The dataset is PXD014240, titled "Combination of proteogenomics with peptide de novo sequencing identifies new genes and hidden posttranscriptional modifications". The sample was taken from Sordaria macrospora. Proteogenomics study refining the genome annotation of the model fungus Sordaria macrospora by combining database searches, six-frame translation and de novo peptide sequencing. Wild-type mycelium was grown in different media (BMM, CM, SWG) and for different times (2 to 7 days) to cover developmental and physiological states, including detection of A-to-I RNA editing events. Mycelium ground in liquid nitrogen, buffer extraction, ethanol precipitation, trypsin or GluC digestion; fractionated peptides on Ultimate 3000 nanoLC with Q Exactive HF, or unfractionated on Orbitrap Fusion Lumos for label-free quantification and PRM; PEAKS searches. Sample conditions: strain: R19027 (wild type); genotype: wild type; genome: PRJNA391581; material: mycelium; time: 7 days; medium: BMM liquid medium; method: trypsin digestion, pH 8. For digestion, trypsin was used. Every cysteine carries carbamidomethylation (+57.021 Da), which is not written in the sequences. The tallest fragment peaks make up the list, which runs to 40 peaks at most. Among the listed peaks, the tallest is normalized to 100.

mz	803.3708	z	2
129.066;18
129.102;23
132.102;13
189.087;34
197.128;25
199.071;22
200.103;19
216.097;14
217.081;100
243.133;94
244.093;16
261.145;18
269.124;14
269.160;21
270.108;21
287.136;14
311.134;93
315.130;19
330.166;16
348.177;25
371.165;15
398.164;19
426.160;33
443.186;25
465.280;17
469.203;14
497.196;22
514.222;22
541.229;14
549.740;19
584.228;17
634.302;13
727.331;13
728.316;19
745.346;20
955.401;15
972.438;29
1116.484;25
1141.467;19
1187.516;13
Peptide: GAANEASSGNLSGAASEL
Posterior probability: 0.99
PTMs: none | Chemical formula: C63H104N20O29 | Calculated mass: 1604.7278 Da | Precursor error: -0.5 ppm | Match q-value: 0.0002 | Protein match: LEA domain protein (SMACR_05938, A0A8S8ZK75) | Residues: 206-223 | Taxon: Sordaria macrospora | Order not shown by the fragments: G1-A2, N4-E5, S7-L11, S12-G13
Fragment assignments:
132.102  y1
261.145  y2
348.177  y3
634.302  y7
129.066  b2
200.103  b3
443.186  b5
514.222  b6
972.438  b11
1116.484  b13
1187.516  b14
243.133  y2-H2O
330.166  y3-H2O
426.160  b5-NH3
497.196  b6-NH3
584.228  b7-NH3
955.401  b11-NH3
189.087  internal SE-CO
199.071  internal SE-H2O
216.097  internal SGA
217.081  internal SE
244.093  internal NE
287.136  internal SGAA
315.130  internal ANE